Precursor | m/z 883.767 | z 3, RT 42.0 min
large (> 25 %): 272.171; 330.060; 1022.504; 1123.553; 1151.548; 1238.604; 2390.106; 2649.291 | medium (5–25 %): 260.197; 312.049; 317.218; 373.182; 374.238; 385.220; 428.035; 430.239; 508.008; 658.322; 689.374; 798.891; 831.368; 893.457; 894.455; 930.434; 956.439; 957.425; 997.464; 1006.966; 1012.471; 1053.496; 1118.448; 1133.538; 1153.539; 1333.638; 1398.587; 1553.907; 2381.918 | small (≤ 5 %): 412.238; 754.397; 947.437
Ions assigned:
ion	m/z
y2 +LK	260.197
y3 +G	317.218
y4 +G	374.238
b3 +RTD	373.182
b7	831.368
b8 +V	930.434
b15++	798.891
b23	2390.106
y24-NH3++	1238.604
b18-NH3++	947.437
b19-H2O++	997.464
prec	2649.291
Best hit: RTDEQNSVPALGRGDNAETYTGGLK
Confidence: fairly high, 90%
Calculated mass: 2648.2790 Da; Matched intensity: 41%; Cleavages seen: 7 of 24; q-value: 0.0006; Residues whose order the peaks leave open: R1-D3, E4-S7, P9-D15, N16-T21, L24-K25

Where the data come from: Runs appear to be phosphoproteomic analyses (HAMMOC phosphopeptide enrichment) of Klebsiella pneumoniae and a magA-related sample. The protease used was trypsin.